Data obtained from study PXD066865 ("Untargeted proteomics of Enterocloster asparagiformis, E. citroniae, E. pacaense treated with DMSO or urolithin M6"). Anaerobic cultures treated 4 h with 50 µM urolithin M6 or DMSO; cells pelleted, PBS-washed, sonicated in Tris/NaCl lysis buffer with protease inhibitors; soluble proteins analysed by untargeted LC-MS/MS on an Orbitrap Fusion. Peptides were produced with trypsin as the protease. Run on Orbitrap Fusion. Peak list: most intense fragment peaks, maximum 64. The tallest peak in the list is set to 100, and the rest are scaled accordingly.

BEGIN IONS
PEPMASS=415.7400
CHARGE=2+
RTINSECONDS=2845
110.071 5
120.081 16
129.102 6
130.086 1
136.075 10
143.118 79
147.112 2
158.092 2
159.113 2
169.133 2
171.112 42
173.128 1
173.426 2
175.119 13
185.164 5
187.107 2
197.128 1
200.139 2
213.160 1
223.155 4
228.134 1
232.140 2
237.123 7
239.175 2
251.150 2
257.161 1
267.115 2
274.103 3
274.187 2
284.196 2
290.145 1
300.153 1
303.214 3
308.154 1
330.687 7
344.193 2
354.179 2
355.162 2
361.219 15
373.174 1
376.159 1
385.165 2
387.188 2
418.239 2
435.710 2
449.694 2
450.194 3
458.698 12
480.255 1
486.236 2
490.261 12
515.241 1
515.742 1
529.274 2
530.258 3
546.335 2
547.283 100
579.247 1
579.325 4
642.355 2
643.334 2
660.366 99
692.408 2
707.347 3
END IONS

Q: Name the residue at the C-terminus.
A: That is arginine (R).

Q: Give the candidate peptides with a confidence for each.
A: AVIGESVR
Certainty: almost certain
Competing matches: none found

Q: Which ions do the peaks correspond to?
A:
ion	m/z
y1	175.119
y2	274.187
y3	361.219
y4	490.261
y5	547.283
y6	660.366
y6++	330.687
b2	171.112
b3	284.196
y1-NH3	158.092
y2-NH3	257.161
y3-NH3	344.193
y4-NH3++	237.123
y5-H2O	529.274
y5-NH3	530.258
y6-H2O	642.355
y6-NH3	643.334
a2	143.118
int(SV-CO)	159.113
int(VI-CO)	185.164
int(SV)	187.107
int(VI)	213.160
int(GES)	274.103
int(IGE)	300.153
int(GESV)	373.174
int(IGES)	387.188